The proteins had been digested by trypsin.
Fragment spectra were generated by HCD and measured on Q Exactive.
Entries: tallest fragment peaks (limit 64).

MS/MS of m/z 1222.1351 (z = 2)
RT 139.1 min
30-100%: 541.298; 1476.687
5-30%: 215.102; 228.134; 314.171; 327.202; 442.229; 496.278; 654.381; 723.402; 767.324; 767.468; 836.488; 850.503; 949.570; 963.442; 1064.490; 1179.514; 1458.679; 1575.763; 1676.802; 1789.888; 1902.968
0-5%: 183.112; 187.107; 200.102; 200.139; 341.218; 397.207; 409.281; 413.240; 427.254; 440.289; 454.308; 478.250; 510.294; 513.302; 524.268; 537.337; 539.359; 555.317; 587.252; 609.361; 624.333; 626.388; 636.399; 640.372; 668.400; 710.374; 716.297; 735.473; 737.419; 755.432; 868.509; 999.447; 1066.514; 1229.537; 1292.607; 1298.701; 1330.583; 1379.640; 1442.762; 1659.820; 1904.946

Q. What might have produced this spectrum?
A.
1. DVVQVIITVPSLDTPVC(cam)ETETK (0.99)

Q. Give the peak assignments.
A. 1476.69 is y13, 541.30 is b5, 654.38 is b6, 442.23 is b4, 1676.80 is y15, 963.44 is y8, 1064.49 is y9, 850.50 is b8-H2O, 1789.89 is y16, 228.13 is int(VQ), 1575.76 is y14, 767.47 is b7, 314.17 is b3, 1458.68 is y13-H2O, 949.57 is b9-H2O, 1902.97 is y17, 767.32 is y6, 215.10 is b2, 1179.51 is y10, 327.20 is int(VVQ), 524.27 is b5-NH3, 341.22 is int(QVI), 868.51 is b8, 513.30 is a5, 440.29 is int(VQVI), 1379.64 is y12, 200.14 is int(VQ-CO), 1292.61 is y11, 187.11 is a2, 478.25 is y4, 626.39 is a6, 587.25 is int(PVC(cam)ET)